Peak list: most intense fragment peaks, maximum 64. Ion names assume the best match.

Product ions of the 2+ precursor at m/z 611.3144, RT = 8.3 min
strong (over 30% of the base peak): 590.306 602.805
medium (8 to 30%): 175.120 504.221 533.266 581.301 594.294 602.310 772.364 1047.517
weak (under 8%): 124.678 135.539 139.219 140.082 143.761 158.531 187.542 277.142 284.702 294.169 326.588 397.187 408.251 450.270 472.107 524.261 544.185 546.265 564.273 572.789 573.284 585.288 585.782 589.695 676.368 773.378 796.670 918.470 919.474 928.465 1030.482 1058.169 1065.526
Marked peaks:
- 175.120: y1 +R
- 546.265: y4 +NQE
- 772.364: y6 +PE
- 928.465: y7 +R
- 294.169: b2 +HR
- 450.270: b3 +R
- 676.368: b5 +PE
- 918.470: b7 +NQ
- 1047.517: b8 +E
- 524.261: b8++
- 277.142: b2-NH3
- 773.378: b6-NH3
- 1030.482: b8-NH3
- 602.310: prec-H2O++
- 602.805: prec-NH3++
Candidate: HRRPENQER
Confidence: probable, 95%
Other contenders: none found
PTMs: none
Calculated monoisotopic mass: 1220.6123 Da
Precursor mass error: +1.6 ppm
Cleavages seen: 5 of 8
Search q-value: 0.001
From protein: Venom dipeptidyl peptidase 4 (LOC113501552, A0A7E5WD01)
Measured neutral mass: 1220.614 Da

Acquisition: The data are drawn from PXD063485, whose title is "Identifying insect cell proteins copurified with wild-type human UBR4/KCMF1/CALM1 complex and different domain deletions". The sample is from Trichoplusia ni. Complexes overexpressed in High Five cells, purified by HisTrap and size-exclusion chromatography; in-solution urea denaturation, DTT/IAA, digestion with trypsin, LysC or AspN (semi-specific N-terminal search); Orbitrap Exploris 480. The sample: strain: High Five cells; material: purified recombinant human UBR4/KCMF1/CALM1 complex with copurified insect proteins; extract: HisTrap affinity and size-exclusion purification. Peptides were produced with trypsin as the protease. Acquisition: HCD on Orbitrap Exploris 480.